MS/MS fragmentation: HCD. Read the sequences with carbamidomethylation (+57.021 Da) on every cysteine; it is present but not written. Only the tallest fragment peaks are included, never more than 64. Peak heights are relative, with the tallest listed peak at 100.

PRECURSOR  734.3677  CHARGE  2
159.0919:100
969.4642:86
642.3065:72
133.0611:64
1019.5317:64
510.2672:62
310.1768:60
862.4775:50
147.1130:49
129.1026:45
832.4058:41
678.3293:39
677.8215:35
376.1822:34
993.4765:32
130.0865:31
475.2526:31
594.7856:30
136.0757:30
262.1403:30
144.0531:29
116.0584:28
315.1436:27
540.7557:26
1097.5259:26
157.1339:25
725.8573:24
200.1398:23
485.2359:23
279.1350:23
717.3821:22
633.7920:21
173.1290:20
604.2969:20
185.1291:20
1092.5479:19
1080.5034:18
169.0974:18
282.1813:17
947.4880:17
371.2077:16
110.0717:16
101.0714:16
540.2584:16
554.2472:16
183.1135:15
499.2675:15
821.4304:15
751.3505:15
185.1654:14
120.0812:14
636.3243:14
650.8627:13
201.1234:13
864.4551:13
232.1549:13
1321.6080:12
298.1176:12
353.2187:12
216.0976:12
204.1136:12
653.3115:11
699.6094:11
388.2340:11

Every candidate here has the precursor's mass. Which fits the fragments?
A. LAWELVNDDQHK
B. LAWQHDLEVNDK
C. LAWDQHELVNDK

Choice B (LAWQHDLEVNDK).

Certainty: 99%
Peak annotations: 159.0919 (imm(W)), 969.4642 (y8), 642.3065 (y10++), 147.1130 (y1), 129.1026 (y1-H2O), 832.4058 (y7), 678.3293 (y11++ isotope), 677.8215 (y11++), 376.1822 (y3), 993.4765 (b8), 130.0865 (y1-NH3), 475.2526 (y4), 594.7856 (b10-H2O++), 262.1403 (y2), 315.1436 (int(WQ)), 540.7557 (y9-NH3++), 1097.5259 (y9), 157.1339 (a2), 725.8573 (precursor-NH3++), 485.2359 (y8++), 717.3821 (y6), 633.7920 (y10-NH3++), 604.2969 (y5), 185.1291 (b2), 1092.5479 (b9), 1080.5034 (y9-NH3), 371.2077 (b3), 110.0717 (imm(H)), 101.0714 (imm(Q)), 540.2584 (y9-H2O++), 499.2675 (b4), 751.3505 (b6), 636.3243 (b5), 1321.6080 (b11)